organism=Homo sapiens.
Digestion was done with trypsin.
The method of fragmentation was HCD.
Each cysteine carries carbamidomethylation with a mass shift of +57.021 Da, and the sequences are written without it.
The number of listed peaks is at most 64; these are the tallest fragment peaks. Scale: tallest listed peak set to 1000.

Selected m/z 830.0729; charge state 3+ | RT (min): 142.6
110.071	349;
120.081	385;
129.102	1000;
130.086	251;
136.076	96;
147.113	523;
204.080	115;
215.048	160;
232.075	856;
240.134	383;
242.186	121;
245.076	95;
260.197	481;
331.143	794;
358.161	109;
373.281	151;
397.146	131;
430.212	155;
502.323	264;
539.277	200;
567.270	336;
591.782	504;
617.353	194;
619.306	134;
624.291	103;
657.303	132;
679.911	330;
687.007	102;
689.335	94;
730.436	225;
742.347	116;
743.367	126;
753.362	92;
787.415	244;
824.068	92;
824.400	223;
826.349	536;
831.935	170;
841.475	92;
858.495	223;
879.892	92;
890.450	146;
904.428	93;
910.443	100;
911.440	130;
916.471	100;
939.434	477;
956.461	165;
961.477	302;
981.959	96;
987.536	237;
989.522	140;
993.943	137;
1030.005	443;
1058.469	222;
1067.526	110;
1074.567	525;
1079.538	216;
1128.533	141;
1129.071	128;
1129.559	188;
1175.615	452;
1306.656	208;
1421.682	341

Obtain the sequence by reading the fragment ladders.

The precursor has m/z 830.0729 and charge 3+, which gives a neutral mass of 2487.197 Da.

With water plus a proton (19.018) as the starting point, the y ladder from the C-terminus reads:
y1 147.113: +128.095 = K
y2 260.197: +113.084 = L/I
y3 373.281: +113.084 = L/I
y4 502.323: +129.042 = E
y5 617.353: +115.030 = D
y6 730.436: +113.083 = L/I
y7 858.495: +128.059 = Q
y8 987.536: +129.041 = E
y9 1074.567: +87.031 = S
y10 1175.615: +101.048 = T
y11 1306.656: +131.041 = M
y12 1421.682: +115.026 = D
Going from the last y ion to the whole peptide (MH+): 1066.52 = a gap that this step does not resolve

b series, read from the N-terminus, starting from a proton (1.007):
b2 232.075: +231.068 = possibly A + C(+57.02)
b3 331.143: +99.068 = V
b4 430.212: +99.069 = V
b5 567.270: +137.058 = H
b6 624.291: +57.021 = G
b8 826.349: +202.058 = possibly A + M, or D + S
b9 939.434: +113.085 = L/I
b10 1067.526: +128.092 = K

These singly charged ions give only part of the sequence: <231.068>VVHG<202.058>LKDMTSEQLDELLK. L stands for leucine or isoleucine, which have the same mass.

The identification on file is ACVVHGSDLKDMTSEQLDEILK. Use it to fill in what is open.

- AC(cam): calculated 231.068, observed 231.068
- SD: calculated 202.059, observed 202.058
Peptide mass: 2487.199 Da (calculated).

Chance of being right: 99%
Fragment annotation:
147.113,y_1
260.197,y_2
373.281,y_3
502.323,y_4
617.353,y_5
730.436,y_6
858.495,y_7
987.536,y_8
1074.567,y_9
1175.615,y_10
1306.656,y_11
1421.682,y_12
831.935,y_14²⁺
961.477,y_17²⁺
1030.005,y_18²⁺
1079.538,y_19²⁺
1129.071,y_20²⁺
232.075,b_2
331.143,b_3
430.212,b_4
567.270,b_5
624.291,b_6
826.349,b_8
939.434,b_9
1067.526,b_10
591.782,b_11²⁺
657.303,b_12²⁺
879.892,b_16²⁺
993.943,b_18²⁺
1058.469,b_19²⁺
129.102,y_1-H2O
130.086,y_1-NH3
242.186,y_2-H2O
204.080,a_2
539.277,a_5
911.440,a_9
824.068,precursor-H2O³⁺
824.400,precursor-NH3³⁺
245.076,internal DE
358.161,internal LDE
397.146,internal HGSD
110.071,imm H